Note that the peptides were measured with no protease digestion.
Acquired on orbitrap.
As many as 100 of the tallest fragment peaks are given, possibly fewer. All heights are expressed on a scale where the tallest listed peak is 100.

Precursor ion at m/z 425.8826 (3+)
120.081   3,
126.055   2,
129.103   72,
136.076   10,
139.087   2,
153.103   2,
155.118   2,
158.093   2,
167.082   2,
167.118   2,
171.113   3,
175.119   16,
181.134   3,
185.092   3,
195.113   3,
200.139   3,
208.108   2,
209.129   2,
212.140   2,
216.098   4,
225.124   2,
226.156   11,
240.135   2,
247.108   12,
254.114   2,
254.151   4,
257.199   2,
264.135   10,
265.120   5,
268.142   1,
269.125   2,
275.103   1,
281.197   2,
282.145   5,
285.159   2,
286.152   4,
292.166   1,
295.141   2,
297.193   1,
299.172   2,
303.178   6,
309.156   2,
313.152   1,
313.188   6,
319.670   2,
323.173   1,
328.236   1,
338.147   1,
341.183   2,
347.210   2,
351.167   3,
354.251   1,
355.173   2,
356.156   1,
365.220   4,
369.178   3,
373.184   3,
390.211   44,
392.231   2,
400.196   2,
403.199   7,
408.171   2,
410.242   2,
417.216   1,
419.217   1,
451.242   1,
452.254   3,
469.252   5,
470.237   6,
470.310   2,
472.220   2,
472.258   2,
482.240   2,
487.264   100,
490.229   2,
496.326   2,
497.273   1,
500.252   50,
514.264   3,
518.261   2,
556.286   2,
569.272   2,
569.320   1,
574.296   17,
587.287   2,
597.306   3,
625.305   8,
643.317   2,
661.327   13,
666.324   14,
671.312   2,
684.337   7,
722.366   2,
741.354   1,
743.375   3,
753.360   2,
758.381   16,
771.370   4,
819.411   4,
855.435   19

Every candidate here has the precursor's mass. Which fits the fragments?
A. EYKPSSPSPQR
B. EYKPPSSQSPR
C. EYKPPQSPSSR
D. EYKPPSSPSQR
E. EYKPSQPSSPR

EYKPPSSPSQR, option D. Counting the matched b and y ions gives 6 for A, 7 for B, 6 for C, 9 for D and 4 for E.

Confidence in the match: high
Marked peaks: 487.26 [y4], 500.25 [b4-H2O], 390.21 [y3], 855.44 [y8], 574.30 [y5], 175.12 [y1], 758.38 [y7], 661.33 [y6], 226.16 [internal KP], 136.08 [immonium Y], 264.14 [internal PPS-H2O], 684.34 [b6-H2O], 403.20 [b3-H2O], 470.24 [y4-NH3], 303.18 [y2], 282.15 [internal PPS], 469.25 [y4-H2O], 265.12 [a2], 771.37 [b7-H2O], 286.15 [y2-NH3], 216.10 [internal SQ], 185.09 [internal PS], 373.18 [y3-NH3], 369.18 [internal PPSS], 597.31 [b5-H2O], 195.11 [internal PP], 158.09 [y1-NH3], 556.29 [y5-H2O], 167.08 [internal PS-H2O], 518.26 [b4], 295.14 [internal PSQ-H2O], 167.12 [internal PP-CO], 643.32 [y6-H2O], 410.24 [internal KPPS], 419.22 [y8-H2O++], 741.35 [y7-NH3], 275.10 [b2-H2O], 313.15 [internal PSQ], 292.17 [internal YK]